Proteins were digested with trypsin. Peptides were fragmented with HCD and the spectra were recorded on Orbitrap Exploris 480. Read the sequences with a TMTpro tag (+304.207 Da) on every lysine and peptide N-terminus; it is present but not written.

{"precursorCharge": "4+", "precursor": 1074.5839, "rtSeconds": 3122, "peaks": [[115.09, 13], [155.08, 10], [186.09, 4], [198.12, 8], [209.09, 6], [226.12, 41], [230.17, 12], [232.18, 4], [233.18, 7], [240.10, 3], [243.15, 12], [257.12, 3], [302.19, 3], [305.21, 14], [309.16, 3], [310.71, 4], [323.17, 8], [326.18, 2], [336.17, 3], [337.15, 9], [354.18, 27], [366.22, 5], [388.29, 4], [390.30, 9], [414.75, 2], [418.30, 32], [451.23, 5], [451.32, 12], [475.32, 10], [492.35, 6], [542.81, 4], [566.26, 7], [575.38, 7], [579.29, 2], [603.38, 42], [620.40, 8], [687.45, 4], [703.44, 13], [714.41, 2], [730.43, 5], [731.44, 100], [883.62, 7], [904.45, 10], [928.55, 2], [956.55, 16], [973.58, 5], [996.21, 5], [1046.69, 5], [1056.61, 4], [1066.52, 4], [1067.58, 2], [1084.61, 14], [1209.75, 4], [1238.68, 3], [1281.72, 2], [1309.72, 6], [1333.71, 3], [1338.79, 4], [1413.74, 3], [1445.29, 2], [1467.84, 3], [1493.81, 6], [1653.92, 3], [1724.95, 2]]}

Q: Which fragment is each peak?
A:
155.08,internal-PG
186.09,internal-GQ
198.12,internal-QP-28
226.12,internal-QP
257.12,internal-QQ
305.21,cleaved tag
323.17,internal-PPQ
354.18,internal-QQP
390.30,a1
418.30,b1
451.23,internal-PQQP
451.32,y1
475.32,b2
566.26,internal-PPQQD
575.38,a3
579.29,internal-PQQPGA
603.38,b3
703.44,a4
714.41,b4-17
731.44,b4
883.62,y2
928.55,a6
956.55,b6
996.21,y16^3
1046.69,y3
1056.61,a7
1067.58,b7-17
1084.61,b7
1209.75,y4
1238.68,b9
1281.72,a10
1309.72,b10
1338.79,y5
1445.29,y15^2
1467.84,y6
1493.81,y16^2
1653.92,y7
1724.95,y8

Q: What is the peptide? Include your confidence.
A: IGQQPQQPGAPPQQDYTKAWEEYYKK
Probability: 0.99